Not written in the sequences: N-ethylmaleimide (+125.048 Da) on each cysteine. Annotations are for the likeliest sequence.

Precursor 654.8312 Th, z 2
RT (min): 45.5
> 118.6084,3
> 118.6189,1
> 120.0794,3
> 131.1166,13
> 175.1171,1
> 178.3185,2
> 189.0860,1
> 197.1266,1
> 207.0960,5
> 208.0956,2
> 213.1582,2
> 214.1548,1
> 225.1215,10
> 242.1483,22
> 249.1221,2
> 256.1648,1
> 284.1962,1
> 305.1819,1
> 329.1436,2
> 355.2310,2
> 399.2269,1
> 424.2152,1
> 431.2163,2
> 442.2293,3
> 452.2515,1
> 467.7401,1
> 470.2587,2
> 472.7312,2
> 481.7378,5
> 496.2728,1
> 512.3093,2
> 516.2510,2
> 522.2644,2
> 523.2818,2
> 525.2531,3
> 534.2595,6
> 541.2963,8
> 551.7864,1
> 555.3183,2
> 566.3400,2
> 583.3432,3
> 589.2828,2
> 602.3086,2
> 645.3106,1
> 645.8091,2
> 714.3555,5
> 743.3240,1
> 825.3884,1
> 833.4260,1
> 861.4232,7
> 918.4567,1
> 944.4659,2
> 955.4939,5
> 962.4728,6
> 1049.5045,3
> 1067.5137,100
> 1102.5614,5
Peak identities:
  207.10 y2
  743.32 y6
  1067.51 y9
  534.26 y9^2+
  242.15 b2
  566.34 b5
  955.49 b8
  1102.56 b9
  551.79 b9^2+
  602.31 b10^2+
  189.09 y2-18
  1049.50 y9-18
  525.25 y9-18^2+
  589.28 y10-18^2+
  225.12 b2-17
  214.15 a2
  249.12 int FT
  714.36 int PARPYE
  120.08 imm. F
Match: LQPARPYEFTS (high, 99%)
Chemical formula: C60H89N15O18
Matched intensity: 65%
Cleavages seen: 5 of 10
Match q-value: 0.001
Measured neutral mass: 1307.648 Da

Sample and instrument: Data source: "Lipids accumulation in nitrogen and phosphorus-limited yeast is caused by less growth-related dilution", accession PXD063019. The study covers Yarrowia lipolytica and Rhodotorula toruloides. Recorded for this sample: strain: IFO0880; material: cells; method: label-free data-dependent acquisition, Orbitrap Fusion Lumos. Proteolysis was carried out with trypsin. Fragmentation type: HCD.